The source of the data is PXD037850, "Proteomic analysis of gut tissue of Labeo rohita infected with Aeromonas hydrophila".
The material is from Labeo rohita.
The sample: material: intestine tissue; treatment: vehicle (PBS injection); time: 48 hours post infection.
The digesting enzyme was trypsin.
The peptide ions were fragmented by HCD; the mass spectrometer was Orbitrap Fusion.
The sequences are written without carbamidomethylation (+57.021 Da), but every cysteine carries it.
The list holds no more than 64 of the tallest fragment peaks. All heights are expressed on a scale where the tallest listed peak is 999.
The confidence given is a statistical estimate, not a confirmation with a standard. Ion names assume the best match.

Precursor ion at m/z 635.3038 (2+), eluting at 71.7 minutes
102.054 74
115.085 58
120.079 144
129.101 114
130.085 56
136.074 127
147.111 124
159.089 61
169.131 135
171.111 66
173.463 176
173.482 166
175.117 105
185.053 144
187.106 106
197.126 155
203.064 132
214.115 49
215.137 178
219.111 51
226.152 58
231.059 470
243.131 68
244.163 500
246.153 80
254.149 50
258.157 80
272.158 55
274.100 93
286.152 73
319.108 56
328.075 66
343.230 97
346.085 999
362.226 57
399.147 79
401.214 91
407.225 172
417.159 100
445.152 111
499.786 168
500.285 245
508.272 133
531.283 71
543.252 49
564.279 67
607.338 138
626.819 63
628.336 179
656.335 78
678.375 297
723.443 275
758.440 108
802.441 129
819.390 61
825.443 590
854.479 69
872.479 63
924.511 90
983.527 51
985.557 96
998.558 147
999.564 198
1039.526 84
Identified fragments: y1 147.111 | y2 244.163 | y3 407.225 | y4 508.272 | y5 607.338 | y6 678.375 | y7 825.443 | y8 924.511 | y9 1039.526 | b2 231.059 | b3 346.085 | b4 445.152 | y1-H2O 129.101 | y1-NH3 130.085 | y2-H2O 226.152 | b3-H2O 328.075 | a2 203.064 | a4 417.159 | int. AV 171.111 | int. FA 219.111 | int. AVT-H2O 254.149 | int. AVT 272.158 | Imm-F 120.079 | Imm-Y 136.074
Sequences that fit:
1. DDDVFAVTYPK [secure]
Formula: C58H84N12O20 | Calculated mass: 1268.5925 Da | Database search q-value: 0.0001 | Order not shown by the fragments: none